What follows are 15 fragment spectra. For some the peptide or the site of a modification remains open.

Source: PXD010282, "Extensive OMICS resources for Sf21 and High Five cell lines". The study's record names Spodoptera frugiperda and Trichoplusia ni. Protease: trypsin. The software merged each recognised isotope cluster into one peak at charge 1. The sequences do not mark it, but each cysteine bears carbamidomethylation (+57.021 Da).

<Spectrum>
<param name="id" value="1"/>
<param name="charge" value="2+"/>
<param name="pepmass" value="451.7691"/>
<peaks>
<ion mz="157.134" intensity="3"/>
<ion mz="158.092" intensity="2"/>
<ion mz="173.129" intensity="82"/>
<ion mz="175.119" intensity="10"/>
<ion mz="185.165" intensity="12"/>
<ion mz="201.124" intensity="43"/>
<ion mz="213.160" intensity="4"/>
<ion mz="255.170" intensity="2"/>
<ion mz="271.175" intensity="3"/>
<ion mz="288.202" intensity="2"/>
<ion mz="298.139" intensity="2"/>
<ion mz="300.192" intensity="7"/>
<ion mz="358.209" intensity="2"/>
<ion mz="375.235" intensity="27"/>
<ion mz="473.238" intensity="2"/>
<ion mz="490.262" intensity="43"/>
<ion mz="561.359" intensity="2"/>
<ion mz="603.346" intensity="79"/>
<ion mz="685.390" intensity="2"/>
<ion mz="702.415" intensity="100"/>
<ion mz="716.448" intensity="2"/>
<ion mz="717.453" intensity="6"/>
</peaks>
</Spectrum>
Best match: SLVIDSLR
Confidence in the match: confident, 98%
Other candidates: n/a
Error: +0.4 ppm
Source protein: DNA-directed RNA polymerase III subunit RPC3 (LOC113500070, A0A7E5W8K4)
Position in protein: 48-55
Order not shown by the fragments: S1-L2
Fragment assignments:
158.092  y1-NH3
173.129  a2
175.119  y1
185.165  int(LV-CO)
201.124  b2
213.160  int(LV)
271.175  y2-NH3
288.202  y2
300.192  b3
358.209  y3-NH3
375.235  y3
473.238  y4-NH3
490.262  y4
603.346  y5
685.390  y6-NH3
702.415  y6

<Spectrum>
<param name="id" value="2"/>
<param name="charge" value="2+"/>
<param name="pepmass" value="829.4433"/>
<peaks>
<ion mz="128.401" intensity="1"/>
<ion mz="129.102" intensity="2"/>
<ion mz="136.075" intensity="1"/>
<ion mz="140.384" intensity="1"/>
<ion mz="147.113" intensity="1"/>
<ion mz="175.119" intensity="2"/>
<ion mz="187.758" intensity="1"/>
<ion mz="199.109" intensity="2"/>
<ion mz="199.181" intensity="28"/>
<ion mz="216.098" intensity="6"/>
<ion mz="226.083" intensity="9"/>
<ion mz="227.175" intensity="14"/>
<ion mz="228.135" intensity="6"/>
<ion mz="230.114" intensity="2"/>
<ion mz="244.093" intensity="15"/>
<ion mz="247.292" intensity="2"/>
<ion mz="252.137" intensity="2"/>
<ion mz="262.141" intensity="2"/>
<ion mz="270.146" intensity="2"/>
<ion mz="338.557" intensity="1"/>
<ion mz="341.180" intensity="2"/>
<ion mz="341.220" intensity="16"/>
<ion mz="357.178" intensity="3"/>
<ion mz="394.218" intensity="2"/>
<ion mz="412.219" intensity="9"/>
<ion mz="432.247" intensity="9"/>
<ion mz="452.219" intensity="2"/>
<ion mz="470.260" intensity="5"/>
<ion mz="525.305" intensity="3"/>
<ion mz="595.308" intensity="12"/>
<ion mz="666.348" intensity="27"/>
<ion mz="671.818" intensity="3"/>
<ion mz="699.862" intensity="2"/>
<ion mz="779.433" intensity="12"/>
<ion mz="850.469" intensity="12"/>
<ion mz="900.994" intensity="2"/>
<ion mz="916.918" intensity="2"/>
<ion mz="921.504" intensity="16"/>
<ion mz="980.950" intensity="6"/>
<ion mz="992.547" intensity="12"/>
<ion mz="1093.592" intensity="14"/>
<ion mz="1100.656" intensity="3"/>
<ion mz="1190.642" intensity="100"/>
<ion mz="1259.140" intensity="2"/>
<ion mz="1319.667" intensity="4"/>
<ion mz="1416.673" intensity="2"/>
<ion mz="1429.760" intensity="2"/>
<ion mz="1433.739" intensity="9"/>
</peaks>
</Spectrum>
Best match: no reliable match

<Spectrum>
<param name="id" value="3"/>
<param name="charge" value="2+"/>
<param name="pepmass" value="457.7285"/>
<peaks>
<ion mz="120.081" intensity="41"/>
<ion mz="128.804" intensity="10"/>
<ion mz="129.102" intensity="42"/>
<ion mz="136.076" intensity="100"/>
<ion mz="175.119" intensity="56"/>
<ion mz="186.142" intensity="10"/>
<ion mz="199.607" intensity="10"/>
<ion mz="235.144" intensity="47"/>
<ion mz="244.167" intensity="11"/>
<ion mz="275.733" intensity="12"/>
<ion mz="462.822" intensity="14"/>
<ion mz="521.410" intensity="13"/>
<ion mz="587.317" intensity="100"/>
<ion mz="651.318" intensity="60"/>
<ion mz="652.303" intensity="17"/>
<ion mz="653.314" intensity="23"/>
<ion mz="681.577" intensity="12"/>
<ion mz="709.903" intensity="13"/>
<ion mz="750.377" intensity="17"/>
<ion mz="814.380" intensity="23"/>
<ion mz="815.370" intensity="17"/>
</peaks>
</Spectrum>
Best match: none found

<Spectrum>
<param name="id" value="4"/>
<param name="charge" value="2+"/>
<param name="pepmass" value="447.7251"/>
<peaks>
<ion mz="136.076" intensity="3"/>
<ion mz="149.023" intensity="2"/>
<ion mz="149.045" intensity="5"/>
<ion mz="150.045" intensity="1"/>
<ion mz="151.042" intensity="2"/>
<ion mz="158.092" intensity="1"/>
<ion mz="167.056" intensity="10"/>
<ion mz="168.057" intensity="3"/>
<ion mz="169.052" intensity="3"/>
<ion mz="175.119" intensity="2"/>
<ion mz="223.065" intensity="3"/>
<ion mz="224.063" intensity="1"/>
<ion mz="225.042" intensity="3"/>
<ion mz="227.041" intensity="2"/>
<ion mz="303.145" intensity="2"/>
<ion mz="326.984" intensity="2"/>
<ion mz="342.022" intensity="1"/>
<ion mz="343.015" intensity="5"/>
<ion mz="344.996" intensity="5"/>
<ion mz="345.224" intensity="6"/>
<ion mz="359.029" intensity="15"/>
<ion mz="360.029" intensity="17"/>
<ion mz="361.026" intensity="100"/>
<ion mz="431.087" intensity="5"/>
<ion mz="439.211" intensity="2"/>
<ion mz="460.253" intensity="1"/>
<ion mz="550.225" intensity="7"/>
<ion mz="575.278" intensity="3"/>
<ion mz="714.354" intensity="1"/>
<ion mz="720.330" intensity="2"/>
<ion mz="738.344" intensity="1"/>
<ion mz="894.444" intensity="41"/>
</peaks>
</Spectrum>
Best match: RYDDAVR
Confidence in the match: probable, 90%
Other candidates: n/a
Error: +0.1 ppm
Source protein: Uncharacterized protein LOC118279133 (LOC118279133, A0A9R0EY21)
Position in protein: 42-48
Order not shown by the fragments: A5-V6
Fragment assignments:
136.076  Y immonium
158.092  y1-NH3
175.119  y1
303.145  b2-NH3
345.224  y3
439.211  prec-NH3^2
460.253  y4
550.225  b4
575.278  y5
720.330  b6
738.344  y6
894.444  prec

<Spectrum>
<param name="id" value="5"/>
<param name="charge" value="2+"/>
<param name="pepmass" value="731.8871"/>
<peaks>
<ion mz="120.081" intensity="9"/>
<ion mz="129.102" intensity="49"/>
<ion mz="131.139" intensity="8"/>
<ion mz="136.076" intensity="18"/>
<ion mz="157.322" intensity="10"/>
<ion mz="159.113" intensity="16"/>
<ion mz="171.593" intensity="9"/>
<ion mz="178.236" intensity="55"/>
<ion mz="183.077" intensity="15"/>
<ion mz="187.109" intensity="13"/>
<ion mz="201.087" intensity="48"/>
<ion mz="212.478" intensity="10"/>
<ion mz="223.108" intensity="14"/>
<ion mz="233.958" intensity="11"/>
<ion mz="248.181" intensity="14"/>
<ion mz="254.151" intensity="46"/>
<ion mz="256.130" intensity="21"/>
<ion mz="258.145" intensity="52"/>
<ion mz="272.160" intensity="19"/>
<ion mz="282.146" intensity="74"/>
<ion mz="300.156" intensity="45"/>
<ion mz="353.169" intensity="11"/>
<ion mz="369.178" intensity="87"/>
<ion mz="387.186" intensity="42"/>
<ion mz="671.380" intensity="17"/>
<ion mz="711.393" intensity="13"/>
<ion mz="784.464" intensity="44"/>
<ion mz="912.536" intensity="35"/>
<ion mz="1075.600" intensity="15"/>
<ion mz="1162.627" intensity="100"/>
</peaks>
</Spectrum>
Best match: unassigned

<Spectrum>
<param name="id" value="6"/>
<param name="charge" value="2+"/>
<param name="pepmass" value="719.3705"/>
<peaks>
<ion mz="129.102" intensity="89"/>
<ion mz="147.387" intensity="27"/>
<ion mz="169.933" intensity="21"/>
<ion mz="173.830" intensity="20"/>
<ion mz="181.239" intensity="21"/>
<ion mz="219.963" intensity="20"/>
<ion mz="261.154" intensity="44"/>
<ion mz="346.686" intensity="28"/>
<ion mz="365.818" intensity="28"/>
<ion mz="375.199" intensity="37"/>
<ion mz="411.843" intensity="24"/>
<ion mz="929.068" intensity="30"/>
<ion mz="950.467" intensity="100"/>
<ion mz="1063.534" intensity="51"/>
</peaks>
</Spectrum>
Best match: TETYRDAILNNK
Confidence in the match: likely, 75%
Other candidates: anything else - unlikely, 25%
Fragment assignments:
129.102  y1-H2O
261.154  y2
375.199  y3
950.467  b8
1063.534  b9

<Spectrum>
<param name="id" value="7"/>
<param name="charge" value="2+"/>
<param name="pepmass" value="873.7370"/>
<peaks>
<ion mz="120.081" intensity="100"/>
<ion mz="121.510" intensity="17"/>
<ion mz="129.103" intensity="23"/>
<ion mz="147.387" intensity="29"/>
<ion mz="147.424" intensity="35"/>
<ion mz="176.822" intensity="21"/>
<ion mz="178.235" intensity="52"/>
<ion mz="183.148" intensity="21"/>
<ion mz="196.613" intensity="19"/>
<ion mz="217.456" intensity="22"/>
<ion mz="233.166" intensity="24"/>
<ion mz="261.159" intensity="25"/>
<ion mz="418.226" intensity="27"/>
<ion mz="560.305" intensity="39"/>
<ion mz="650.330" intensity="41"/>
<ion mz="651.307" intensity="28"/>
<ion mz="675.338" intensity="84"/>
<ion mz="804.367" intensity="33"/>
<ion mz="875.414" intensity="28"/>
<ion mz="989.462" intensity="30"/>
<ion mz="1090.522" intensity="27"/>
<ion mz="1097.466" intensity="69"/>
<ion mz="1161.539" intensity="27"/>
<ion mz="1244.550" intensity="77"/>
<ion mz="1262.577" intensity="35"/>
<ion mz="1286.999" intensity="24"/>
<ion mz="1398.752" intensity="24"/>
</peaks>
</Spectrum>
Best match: not identified

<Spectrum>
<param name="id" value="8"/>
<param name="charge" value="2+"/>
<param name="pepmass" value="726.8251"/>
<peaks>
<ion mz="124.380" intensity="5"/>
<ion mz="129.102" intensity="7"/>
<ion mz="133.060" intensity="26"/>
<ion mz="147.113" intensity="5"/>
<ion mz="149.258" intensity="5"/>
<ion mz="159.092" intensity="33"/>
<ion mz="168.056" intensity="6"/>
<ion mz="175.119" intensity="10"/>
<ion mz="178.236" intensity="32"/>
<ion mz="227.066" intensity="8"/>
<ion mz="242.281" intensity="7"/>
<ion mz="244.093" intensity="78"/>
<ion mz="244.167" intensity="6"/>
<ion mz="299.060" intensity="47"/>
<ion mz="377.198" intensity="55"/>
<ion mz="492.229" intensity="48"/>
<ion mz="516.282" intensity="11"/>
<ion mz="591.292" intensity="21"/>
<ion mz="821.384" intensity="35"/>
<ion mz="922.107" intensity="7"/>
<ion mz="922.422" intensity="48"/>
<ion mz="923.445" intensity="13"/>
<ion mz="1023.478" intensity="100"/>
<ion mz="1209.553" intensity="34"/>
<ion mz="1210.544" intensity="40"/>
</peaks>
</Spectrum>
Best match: unassigned

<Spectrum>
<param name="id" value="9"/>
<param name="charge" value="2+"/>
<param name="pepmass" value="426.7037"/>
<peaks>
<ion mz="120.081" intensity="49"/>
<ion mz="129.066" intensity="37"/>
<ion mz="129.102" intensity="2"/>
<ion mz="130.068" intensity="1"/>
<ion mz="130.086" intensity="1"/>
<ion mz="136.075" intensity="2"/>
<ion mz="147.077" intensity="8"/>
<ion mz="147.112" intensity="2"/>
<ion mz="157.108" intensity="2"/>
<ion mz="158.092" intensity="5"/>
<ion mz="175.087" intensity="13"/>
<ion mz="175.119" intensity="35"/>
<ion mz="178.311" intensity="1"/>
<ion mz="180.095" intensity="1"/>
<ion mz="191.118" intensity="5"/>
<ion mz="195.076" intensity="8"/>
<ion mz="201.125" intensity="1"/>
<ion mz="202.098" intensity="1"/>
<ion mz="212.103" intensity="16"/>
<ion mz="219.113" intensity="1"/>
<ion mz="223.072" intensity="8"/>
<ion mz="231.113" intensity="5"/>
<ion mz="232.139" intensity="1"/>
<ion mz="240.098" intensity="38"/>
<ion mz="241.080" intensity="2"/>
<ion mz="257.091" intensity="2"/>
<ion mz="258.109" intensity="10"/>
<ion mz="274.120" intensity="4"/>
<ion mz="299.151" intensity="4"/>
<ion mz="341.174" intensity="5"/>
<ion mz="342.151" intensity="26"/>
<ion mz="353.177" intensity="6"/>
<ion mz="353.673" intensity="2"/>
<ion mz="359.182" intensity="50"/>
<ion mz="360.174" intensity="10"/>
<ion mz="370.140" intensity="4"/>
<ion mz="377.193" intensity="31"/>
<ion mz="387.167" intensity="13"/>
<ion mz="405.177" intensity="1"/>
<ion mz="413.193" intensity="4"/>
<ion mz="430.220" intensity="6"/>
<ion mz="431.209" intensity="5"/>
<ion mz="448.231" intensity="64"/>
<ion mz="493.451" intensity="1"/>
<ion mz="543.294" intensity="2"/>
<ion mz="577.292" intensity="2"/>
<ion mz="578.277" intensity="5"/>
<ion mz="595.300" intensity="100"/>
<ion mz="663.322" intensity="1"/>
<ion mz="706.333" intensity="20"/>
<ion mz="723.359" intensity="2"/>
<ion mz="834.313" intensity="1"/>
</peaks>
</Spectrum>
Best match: unidentified

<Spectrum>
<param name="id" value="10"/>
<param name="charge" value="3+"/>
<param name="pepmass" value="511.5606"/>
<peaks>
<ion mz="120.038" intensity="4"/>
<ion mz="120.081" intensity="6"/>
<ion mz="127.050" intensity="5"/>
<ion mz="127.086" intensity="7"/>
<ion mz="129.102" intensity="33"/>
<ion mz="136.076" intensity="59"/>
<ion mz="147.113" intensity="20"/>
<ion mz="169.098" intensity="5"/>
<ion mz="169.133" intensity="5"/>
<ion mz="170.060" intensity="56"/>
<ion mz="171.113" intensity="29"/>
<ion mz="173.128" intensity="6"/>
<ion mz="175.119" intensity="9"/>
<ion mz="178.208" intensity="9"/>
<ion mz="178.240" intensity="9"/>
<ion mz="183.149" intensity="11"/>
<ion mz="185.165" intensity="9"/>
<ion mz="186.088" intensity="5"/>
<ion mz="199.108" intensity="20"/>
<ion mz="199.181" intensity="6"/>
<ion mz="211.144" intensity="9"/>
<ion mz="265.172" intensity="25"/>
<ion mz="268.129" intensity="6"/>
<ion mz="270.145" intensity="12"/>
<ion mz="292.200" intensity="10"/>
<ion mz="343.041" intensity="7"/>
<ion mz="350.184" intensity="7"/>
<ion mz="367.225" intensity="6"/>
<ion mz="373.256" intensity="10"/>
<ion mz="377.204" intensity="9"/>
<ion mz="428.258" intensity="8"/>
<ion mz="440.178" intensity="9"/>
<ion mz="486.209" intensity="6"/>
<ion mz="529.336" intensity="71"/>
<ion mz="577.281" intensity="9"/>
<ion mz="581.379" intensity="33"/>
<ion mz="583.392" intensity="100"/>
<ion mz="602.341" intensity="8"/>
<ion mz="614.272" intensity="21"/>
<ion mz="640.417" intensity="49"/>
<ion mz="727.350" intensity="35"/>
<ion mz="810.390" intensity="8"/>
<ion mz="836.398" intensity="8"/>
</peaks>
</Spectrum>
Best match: no confident match

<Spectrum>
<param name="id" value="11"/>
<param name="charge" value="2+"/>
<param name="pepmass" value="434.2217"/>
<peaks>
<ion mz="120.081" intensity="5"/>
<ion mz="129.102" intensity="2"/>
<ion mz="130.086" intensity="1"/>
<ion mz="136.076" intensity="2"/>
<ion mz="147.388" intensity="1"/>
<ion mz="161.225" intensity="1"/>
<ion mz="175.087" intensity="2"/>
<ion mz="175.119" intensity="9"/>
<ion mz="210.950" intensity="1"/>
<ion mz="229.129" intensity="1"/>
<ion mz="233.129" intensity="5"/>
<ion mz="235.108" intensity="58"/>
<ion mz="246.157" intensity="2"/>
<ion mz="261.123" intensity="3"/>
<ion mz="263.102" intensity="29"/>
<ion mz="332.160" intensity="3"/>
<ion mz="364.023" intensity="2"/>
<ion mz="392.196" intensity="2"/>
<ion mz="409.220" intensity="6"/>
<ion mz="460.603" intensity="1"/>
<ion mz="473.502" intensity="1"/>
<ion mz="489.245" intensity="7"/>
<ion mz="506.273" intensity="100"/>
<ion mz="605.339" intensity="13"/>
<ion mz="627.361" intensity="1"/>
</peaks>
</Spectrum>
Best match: DFVPYAR
Confidence in the match: probable, 90%
Other candidates: n/a
Error: +0.2 ppm
Order not shown by the fragments: D1-F2
Fragment assignments:
120.081  F immonium
136.076  Y immonium
175.119  y1
229.129  y2-NH3
233.129  int(PY-CO)
235.108  a2
246.157  y2
261.123  int(PY)
263.102  b2
332.160  int(PYA)
392.196  y3-NH3
409.220  y3
489.245  y4-NH3
506.273  y4
605.339  y5

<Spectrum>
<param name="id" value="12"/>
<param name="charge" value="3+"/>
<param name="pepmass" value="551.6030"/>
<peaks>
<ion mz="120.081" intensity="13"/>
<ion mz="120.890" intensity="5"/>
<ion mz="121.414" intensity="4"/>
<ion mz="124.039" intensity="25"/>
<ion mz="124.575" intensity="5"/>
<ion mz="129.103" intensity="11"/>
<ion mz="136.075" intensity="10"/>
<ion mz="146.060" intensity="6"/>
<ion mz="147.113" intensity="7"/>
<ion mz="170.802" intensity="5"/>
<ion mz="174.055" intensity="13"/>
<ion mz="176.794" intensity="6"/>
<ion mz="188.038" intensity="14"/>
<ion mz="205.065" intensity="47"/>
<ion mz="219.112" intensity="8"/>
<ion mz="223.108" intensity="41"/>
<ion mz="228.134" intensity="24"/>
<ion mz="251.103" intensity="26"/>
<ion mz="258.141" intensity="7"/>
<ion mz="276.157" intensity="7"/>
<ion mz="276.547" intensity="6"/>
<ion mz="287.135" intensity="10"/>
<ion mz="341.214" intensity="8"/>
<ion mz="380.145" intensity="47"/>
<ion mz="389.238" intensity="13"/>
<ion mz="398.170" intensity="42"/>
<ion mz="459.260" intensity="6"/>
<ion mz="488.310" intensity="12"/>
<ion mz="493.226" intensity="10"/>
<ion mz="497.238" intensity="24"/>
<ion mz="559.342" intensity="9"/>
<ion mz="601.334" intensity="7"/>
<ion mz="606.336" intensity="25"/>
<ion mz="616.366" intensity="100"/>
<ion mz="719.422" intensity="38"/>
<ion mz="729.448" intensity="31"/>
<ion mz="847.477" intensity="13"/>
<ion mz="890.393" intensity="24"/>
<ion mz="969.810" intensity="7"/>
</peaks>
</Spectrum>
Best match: EAYHM(ox)FEINIIEK
Confidence in the match: likely, 80%
Other candidates: anything else - unlikely, 20%
Fragment assignments:
120.081  F immonium
129.103  y1-H2O
136.075  Y immonium
147.113  y1
251.103  b4^2
258.141  y2-H2O
276.157  y2
389.238  y3
616.366  y5
729.448  y6

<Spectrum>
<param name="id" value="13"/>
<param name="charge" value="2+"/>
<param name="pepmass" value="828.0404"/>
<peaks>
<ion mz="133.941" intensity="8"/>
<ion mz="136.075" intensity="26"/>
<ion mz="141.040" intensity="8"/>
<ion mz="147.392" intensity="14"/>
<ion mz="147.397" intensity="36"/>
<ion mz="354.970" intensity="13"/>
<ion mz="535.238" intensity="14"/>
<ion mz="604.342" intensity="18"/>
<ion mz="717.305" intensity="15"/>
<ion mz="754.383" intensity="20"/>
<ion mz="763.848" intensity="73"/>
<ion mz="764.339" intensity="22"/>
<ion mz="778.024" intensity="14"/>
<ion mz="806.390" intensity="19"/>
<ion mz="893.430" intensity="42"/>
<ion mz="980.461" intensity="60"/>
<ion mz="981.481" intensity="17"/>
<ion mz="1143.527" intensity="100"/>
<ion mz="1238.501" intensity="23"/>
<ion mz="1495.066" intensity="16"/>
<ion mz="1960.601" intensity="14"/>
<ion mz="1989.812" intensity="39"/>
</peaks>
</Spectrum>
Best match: not identified

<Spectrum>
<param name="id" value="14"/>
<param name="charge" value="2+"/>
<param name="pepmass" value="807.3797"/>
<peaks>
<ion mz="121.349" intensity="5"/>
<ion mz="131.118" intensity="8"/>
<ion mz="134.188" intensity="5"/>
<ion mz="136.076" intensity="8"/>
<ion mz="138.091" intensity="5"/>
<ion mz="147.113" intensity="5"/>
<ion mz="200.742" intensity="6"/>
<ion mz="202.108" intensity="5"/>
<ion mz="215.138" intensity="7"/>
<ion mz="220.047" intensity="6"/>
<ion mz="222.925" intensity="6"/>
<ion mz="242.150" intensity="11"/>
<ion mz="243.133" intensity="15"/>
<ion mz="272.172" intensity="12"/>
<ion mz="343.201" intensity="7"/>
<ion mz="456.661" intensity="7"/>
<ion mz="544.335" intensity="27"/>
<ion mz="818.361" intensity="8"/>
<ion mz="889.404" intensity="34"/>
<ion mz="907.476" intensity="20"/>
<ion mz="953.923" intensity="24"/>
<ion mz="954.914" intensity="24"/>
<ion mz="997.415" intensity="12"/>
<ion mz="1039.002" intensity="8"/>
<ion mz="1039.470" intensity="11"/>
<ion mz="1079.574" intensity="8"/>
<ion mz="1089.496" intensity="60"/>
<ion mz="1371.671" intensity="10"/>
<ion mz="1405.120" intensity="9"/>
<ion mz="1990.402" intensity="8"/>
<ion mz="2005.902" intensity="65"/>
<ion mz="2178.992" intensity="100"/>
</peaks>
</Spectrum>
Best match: no reliable match

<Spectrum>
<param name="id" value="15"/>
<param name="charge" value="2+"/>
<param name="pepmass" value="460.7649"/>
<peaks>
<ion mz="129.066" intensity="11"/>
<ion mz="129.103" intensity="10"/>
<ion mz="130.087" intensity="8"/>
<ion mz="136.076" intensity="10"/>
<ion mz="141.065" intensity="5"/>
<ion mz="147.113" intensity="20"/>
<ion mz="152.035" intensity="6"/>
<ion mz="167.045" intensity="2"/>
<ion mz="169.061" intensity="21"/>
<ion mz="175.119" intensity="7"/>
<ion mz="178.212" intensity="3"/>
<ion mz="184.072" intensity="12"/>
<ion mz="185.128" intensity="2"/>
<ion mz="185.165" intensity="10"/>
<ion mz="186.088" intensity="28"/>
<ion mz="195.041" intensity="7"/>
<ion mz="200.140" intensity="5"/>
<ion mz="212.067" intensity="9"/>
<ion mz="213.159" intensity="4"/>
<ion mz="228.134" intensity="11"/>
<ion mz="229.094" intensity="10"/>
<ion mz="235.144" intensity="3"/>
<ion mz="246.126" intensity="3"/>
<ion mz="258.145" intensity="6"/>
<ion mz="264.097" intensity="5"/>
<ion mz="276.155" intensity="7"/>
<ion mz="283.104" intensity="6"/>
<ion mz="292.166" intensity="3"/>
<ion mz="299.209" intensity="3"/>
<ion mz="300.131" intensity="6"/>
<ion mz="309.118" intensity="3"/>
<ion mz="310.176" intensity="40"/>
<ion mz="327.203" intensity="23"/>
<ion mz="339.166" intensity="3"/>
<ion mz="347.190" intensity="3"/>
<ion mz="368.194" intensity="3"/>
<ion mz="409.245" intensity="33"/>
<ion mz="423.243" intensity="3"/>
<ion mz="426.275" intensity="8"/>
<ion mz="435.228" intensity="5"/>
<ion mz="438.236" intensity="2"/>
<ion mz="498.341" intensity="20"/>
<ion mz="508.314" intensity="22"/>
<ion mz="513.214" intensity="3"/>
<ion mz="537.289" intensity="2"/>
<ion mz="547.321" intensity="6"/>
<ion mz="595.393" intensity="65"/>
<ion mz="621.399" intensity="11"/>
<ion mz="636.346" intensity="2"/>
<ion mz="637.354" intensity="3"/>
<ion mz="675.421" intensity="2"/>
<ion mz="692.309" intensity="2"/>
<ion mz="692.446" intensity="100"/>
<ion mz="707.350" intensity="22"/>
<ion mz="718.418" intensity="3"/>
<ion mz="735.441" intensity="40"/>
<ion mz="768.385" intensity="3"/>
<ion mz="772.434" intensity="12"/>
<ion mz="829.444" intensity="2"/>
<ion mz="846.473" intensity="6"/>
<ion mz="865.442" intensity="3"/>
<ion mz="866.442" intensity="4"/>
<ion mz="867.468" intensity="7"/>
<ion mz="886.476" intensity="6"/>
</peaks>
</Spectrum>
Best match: GQNLVVYK
Confidence in the match: confident, 98%
Other candidates: n/a
Error: +2.7 ppm
Source protein: Cullin-1 (LOC113504289, A0A7E5WNK8)
Position in protein: 238-245
Order not shown by the fragments: G1-Q2
Fragment assignments:
129.103  y1-H2O
130.087  y1-NH3
136.076  Y immonium
147.113  y1
169.061  b2-NH3
186.088  b2
283.104  b3-NH3
292.166  y2-H2O
300.131  b3
310.176  y2
327.203  int(NLV)
409.245  y3
426.275  int(NLVV)
508.314  y4
621.399  y5
718.418  y6-NH3
735.441  y6
846.473  y7-NH3